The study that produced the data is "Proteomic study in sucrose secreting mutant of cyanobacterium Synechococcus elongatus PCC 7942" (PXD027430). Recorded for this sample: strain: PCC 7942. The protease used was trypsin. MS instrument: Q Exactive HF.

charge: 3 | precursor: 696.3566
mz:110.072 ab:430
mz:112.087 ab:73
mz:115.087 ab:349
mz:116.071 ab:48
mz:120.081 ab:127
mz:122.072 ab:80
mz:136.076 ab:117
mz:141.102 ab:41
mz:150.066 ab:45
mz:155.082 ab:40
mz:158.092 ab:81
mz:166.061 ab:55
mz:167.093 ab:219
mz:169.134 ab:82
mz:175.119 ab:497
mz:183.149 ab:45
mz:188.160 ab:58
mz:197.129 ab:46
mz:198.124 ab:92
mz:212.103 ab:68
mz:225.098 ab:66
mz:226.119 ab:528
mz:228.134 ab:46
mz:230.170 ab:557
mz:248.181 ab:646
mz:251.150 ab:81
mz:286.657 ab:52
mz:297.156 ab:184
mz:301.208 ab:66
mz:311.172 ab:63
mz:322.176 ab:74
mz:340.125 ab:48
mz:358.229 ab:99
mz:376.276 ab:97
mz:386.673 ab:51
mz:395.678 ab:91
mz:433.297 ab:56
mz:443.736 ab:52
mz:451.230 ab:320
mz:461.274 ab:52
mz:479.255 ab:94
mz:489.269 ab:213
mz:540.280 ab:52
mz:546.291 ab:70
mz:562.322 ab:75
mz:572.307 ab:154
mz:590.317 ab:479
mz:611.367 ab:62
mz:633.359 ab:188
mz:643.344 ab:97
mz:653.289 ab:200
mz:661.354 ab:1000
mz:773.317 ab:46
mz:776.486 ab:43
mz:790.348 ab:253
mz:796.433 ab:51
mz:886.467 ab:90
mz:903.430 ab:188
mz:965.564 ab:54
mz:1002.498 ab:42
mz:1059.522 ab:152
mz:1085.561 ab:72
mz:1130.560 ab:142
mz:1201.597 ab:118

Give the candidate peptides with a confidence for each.
(tmt)-AGMTAPQAAGVIHSDFER
Posterior probability: 99%
Not ruled out: none

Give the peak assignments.
110.072: immonium H; 112.087: immonium R-NH3; 120.081: immonium F; 158.092: y1-NH3; 175.119: y1; 225.098: int HS; 226.119: y3++; 228.134: int AGV; 230.170: tag ion; 251.150: int IH; 297.156: int APQ; 301.208: b1; 340.125: int HSD; 358.229: b2; 386.673: y6-H2O++; 395.678: y6++; 451.230: y3; 461.274: a3; 489.269: b3; 562.322: a4; 572.307: b4-H2O; 590.317: b4; 633.359: a5; 643.344: b5-H2O; 653.289: y5; 661.354: b5; 773.317: y6-NH3; 790.348: y6; 886.467: b7; 903.430: y7; 1002.498: y8; 1059.522: y9; 1085.561: b10; 1130.560: y10; 1201.597: y11